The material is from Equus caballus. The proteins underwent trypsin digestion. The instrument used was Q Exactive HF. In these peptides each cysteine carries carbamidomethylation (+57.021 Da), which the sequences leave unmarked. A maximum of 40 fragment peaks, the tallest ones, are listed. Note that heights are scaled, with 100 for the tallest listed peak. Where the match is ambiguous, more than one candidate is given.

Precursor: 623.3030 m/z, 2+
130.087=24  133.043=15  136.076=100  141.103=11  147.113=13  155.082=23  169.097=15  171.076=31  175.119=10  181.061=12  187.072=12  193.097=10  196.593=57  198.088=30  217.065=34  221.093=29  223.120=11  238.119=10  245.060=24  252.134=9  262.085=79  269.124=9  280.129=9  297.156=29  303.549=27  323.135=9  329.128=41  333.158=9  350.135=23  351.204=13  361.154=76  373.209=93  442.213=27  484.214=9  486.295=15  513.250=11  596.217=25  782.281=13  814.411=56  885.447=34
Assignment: M(+15.99)NVAPACLPEK
Probability correct: 0.99
Modified residues: oxidation on M1; Formula: C52H88N14O17S2; Precursor error: +1.7 ppm; Matched intensity: 52%; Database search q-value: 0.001; From protein: Coagulation factor X (F10, F6TDH5); Protein positions: 337-347; Protein's organism: Equus caballus; Precursor neutral mass: 1244.591 Da; Stretches of unproven order: M1-N2, P5-C7, P9-E10
Ion assignments:
147.11: y1
373.21: y3
486.30: y4
814.41: y7
885.45: y8
262.09: b2
361.15: b3
130.09: y1-17
198.09: b2-64
245.06: b2-17
297.16: b3-64
333.16: a3
329.13: internal-PAC
442.21: internal-PACL
133.04: imm C(cam)